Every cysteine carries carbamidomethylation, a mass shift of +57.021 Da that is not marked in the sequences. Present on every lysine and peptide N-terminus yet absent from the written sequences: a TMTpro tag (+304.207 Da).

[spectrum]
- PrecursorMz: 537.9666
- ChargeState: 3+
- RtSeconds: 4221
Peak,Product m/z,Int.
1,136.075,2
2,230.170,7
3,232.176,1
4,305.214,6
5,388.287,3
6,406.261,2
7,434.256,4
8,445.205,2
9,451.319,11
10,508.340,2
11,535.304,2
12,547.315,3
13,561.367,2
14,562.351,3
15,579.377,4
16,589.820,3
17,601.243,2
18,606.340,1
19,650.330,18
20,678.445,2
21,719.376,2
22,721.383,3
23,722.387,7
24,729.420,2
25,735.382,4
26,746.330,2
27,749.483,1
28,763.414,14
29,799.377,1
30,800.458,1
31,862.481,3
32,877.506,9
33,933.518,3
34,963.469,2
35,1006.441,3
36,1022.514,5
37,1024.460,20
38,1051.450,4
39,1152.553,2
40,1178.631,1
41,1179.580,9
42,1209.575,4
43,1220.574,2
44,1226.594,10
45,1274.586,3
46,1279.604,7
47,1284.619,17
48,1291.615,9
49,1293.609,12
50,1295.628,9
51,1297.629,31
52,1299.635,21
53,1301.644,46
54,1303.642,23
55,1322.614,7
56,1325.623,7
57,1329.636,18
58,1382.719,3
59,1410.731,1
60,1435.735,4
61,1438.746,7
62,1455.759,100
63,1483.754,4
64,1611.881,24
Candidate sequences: not identified

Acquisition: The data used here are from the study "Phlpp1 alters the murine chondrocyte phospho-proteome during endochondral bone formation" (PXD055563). Taxon: Mus musculus. Sample details: material: chondrocytes; extract: total protein (unenriched); fraction: 12. The peptides come from proteins digested with trypsin. Source instrument: Orbitrap Fusion Lumos.